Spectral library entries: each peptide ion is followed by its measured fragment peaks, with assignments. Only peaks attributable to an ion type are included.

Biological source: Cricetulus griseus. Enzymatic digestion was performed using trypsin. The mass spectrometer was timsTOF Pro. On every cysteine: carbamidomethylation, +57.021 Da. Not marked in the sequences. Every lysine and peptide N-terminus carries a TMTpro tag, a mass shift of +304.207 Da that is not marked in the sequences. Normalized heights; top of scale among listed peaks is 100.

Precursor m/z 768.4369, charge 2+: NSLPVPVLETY
(136.0770 9.4) <immonium Y>|(393.2490 17.4) <internal PVPV>|(419.2600 6.5) <b1>|(506.2860 17.8) <b2>|(591.3740 16.3) <a3>|
(619.3740 56.5) <b3>|(716.4240 24.4) <b4>|(721.3790 7.0) <y6>|(787.4980 17.2) <a5>|(798.4670 4.8) <b5-NH3>|
(815.4950 100.0) <b5>|(912.5560 13.2) <b6>|(1011.6230 3.2) <b7>|(1124.7170 3.5) <b8>
Confidence in the match: almost certain, 99%

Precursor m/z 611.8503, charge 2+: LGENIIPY
(136.0760 2.1) <immonium Y>|(279.1350 13.7) <y2>|(390.3020 3.6) <a1>|(418.3000 7.4) <b1>|(475.3230 4.4) <b2>|
(576.3690 4.7) <a3>|(604.3610 23.1) <b3>|(690.4110 15.5) <a4>|(718.4050 100.0) <b4>|(831.4900 18.7) <b5>|
(944.5810 2.6) <b6>
Confidence in the match: almost certain, 98%